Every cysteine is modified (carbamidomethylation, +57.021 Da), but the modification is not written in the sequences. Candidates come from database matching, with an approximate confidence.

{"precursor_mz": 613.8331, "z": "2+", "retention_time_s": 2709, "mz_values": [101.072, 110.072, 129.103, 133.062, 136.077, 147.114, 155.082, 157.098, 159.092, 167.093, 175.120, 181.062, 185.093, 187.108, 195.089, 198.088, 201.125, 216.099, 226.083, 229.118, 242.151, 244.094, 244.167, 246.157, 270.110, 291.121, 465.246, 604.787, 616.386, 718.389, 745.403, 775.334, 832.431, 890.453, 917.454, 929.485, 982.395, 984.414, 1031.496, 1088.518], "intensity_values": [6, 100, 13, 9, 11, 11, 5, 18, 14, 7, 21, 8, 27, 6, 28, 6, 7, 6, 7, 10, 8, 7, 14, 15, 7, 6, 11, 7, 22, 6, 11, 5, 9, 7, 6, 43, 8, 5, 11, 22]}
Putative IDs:
- SPLPNSTNQLR, 0.99
Precursor error: +8.3 ppm
Share of listed intensity explained: 25%
Matched peaks:
mz,ion
101.072,imm. Q
157.098,a_2+
175.120,y_1+
185.093,b_2+
465.246,y_8++
718.389,y_6+
832.431,y_7+
929.485,y_8+
Probably mixed in: HGNGDAWLEAR, charge 2, m/z 613.29; its peaks: b_2+ 195.089, y_2+ 246.157, y_6+ 745.403, y_8+ 917.454, y_9+ 1031.496, y_10+ 1088.518

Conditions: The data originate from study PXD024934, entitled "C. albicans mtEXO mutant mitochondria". Origin (species): Candida albicans. Sample conditions: material: isolated mitochondria; extract: FASP trypsin digest. The sample was digested using trypsin. For these measurements the instrument was LTQ Orbitrap Elite and fragmentation was done by HCD.